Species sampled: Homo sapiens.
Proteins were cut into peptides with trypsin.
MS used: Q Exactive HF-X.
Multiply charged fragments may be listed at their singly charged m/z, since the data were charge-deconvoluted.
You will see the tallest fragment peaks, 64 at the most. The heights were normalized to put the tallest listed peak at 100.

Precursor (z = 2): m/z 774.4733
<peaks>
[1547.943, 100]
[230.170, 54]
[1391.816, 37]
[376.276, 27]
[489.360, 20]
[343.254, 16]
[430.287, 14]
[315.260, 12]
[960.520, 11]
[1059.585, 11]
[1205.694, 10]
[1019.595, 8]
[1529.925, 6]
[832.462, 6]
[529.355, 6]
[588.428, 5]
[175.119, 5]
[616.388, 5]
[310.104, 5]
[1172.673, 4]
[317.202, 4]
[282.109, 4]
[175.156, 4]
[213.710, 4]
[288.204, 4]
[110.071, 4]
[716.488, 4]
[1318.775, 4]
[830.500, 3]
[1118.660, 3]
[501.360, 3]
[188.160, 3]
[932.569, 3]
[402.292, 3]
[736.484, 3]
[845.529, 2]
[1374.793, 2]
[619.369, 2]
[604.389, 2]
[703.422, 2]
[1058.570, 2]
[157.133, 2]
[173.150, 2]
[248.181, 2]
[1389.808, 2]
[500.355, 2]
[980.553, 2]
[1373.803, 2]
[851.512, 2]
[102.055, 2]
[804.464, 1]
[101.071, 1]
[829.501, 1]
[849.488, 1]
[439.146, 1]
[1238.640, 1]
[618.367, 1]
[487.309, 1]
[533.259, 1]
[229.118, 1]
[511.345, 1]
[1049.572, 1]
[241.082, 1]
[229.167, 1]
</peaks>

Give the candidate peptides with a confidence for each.
(tmt)-ISVSSEQVLK(tmt) - almost certain

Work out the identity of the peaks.
376.276 = y(1); 489.360 = y(2); 588.428 = y(3); 716.488 = y(4); 845.529 = y(5); 932.569 = y(6); 1019.595 = y(7); 1118.660 = y(8); 1205.694 = y(9); 343.254 = b(1); 430.287 = b(2); 529.355 = b(3); 616.388 = b(4); 703.422 = b(5); 832.462 = b(6); 960.520 = b(7); 1059.585 = b(8); 1172.673 = b(9); 511.345 = b(3)-18; 315.260 = a(1); 402.292 = a(2); 501.360 = a(3); 804.464 = a(6); 1547.943 = prec; 101.071 = Imm-Q; 102.055 = Imm-E; 230.170 = tag ion